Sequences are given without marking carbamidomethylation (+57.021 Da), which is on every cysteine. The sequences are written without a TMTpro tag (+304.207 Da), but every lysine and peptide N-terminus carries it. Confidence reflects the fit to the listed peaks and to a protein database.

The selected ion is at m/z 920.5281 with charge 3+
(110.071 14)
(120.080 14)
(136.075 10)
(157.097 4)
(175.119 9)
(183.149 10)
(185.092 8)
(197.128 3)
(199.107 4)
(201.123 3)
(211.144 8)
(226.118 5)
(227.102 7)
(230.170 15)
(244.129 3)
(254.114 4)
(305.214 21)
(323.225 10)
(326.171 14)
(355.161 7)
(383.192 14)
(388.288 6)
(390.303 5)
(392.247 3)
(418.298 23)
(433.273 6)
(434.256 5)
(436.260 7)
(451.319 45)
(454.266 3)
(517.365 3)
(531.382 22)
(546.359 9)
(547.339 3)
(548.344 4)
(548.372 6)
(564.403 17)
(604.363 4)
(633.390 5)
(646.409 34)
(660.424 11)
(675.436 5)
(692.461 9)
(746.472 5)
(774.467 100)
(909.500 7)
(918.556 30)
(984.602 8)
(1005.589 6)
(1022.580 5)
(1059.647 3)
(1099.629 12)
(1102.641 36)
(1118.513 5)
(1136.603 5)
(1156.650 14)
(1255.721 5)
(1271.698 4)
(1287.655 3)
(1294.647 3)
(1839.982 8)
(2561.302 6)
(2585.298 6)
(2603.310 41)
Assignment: LLDQPLDGVTTSLPSPEQLK
Reliability: almost certain, 99%
Modified residues: only the fixed ones
Molecular formula: C111[13C]14H209N25[15N]4O39
Error: +0.4 ppm
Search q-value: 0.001
From protein: 1-phosphatidylinositol 4,5-bisphosphate phosphodiesterase delta-1 (Plcd1, Q8R3B1)
Protein's organism: Mus musculus
Neutral mass: 2758.562 Da
Peptide ends: one end was not made by the enzyme
Explained peaks: 774.467 b_4, 451.319 y_1, 1102.641 y_7, 646.409 b_3, 918.556 y_5, 418.298 b_1, 531.382 b_2, 305.214 whole tag, 564.403 y_2, 326.171 internal PLD, 1156.650 b_8, 383.192 internal PLDG, 1099.629 b_7, 183.149 internal PL-CO, 692.461 y_3, 984.602 b_6, 185.092 internal PS, 211.144 internal PL, 227.102 internal PE, 355.161 internal PEQ, 1005.589 y_6, 390.303 a_1, 1255.721 b_9, 746.472 a_4, 675.436 y_3-NH3, 226.118 internal QP, 157.097 internal GV, 199.107 internal PE-CO, 201.123 internal VT

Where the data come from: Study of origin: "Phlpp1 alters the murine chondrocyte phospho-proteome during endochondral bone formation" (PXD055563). Taxonomy: Mus musculus. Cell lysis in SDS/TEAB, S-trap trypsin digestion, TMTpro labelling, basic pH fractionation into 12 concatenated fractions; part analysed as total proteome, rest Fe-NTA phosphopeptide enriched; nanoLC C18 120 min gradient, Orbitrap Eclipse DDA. Protein digestion was performed with trypsin.